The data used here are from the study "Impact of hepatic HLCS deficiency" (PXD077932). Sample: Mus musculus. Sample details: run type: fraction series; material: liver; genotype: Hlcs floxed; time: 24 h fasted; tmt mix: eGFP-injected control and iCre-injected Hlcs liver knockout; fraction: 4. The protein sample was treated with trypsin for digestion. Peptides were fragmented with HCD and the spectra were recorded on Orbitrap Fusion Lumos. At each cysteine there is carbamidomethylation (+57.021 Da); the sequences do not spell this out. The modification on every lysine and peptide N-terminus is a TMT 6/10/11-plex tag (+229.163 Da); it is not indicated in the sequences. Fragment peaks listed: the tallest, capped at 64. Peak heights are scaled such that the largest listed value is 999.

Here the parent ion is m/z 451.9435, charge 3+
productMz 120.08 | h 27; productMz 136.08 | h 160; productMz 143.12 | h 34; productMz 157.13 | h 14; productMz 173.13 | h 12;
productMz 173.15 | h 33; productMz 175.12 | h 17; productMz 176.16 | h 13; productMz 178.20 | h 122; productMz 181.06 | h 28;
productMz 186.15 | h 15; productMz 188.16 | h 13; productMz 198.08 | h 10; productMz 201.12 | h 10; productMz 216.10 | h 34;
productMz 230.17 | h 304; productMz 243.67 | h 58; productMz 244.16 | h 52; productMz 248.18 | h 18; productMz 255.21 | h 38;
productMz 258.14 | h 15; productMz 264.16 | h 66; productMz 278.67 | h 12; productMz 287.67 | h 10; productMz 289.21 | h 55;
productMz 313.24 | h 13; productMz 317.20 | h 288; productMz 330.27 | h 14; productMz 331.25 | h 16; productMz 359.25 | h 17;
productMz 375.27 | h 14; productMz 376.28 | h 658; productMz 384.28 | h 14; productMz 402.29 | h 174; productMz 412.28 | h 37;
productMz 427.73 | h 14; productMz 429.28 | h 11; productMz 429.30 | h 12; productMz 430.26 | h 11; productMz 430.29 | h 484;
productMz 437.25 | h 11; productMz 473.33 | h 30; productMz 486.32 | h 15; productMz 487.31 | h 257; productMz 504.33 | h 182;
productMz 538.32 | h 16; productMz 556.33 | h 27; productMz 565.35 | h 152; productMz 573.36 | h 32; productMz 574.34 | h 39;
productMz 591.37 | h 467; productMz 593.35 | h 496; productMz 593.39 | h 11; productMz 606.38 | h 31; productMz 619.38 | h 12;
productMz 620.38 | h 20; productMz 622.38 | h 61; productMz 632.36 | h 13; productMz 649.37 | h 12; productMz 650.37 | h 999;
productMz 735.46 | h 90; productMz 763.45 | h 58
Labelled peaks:
y1 376.28
y2 504.33
y3 591.37
b1 317.20
b2 430.29
b3 593.35
b4 650.37
b5 763.45
y1-NH3 359.25
y2-H2O 486.32
y2-NH3 487.31
y2-NH3++ 244.16
y3-H2O 573.36
y3-NH3 574.34
y3-NH3++ 287.67
b2-H2O 412.28
b4-H2O 632.36
a1 289.21
a2 402.29
a3 565.35
a4 622.38
a5 735.46
IS-CO internal 173.13
IS internal 201.12
SQ internal 216.10
GIS internal 258.14
Y immonium 136.08
intact tag 230.17
Top hit: SLYGISQK (near certain)
Chemical formula: C56[13C]8H106N12[15N]2O17
Calculated mass: 1352.8069 Da
Precursor mass error: +1.3 ppm
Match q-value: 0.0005